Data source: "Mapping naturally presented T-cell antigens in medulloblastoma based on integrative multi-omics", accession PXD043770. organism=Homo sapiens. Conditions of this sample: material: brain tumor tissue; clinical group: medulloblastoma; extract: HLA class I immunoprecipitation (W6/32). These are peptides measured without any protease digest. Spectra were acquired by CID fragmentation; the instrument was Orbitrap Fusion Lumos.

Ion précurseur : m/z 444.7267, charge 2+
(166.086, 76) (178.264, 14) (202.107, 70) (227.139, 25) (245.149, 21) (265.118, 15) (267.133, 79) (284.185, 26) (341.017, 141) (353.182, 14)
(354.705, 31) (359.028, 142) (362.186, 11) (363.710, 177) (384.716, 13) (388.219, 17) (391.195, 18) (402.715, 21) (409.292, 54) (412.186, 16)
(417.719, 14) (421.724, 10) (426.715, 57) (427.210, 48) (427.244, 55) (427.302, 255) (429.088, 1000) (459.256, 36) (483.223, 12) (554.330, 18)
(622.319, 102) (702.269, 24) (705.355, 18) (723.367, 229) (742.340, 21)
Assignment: KTGTAYTF
Match confidence: 99%
Alternative assignments: -
Precursor mass error: -0.0 ppm
Share of listed intensity explained: 22%
Bonds covered: 4 of 7
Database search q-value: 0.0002
Protein: Probable ATP-dependent RNA helicase DDX5 (DDX5, P17844)
Location: 437-444
Organism: Homo sapiens
Observed mass: 887.439 Da
Peak annotations: y1 (166.086), y2 (267.133), b7-H2O++ (353.182), b7++ (362.186), b4 (388.219), y3-H2O (412.186), b5 (459.256), y4-H2O (483.223), b6 (622.319), b7-H2O (705.355), b7 (723.367), y7-H2O (742.340)